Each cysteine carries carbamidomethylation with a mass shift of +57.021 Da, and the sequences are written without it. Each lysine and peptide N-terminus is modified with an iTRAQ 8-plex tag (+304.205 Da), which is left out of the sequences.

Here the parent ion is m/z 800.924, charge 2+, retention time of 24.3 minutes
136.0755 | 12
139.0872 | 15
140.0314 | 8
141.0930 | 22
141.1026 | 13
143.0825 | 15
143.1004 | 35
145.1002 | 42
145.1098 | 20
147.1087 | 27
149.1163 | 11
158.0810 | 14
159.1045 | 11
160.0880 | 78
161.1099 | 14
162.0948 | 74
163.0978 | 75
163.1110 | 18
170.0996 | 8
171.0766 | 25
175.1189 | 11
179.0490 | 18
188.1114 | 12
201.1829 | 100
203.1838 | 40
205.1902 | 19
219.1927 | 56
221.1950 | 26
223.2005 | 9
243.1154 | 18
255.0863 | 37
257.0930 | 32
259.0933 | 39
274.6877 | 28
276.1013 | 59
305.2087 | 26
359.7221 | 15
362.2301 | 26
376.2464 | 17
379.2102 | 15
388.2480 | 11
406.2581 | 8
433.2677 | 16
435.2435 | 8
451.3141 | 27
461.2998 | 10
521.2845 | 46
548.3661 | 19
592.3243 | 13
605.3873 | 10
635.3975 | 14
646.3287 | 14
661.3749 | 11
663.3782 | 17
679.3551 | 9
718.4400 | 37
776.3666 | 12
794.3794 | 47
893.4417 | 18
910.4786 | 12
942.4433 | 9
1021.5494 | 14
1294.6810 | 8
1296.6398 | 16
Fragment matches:
- 179.0490: y1
- 276.1013: y2
- 406.2581: b1
- 521.2845: b2
- 592.3243: b3
- 663.3782: b7^2+
- 679.3551: b4
- 776.3666: b5-18
- 794.3794: b5
- 893.4417: b6
First choice: TDASDVKPC (near certain)
Elemental formula: C53[13C]14H113N17[15N]2O23S; Monoisotopic mass: 1599.8388 Da; Intensity explained: 16%; Backbone bonds with an ion: 8 of 8; From protein: Beta-2-glycoprotein 1 (APOH, P02749); Neutral mass: 1599.833 Da; Residues whose order the peaks leave open: none

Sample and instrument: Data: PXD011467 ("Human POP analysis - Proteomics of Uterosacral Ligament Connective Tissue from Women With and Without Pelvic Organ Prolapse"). Material from Homo sapiens was analysed. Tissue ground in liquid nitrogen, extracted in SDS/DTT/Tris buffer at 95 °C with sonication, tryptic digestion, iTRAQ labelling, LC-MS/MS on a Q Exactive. Recorded for this sample: material: uterosacral ligament connective tissue. Cleavage enzyme: trypsin. Spectrometer: Q Exactive.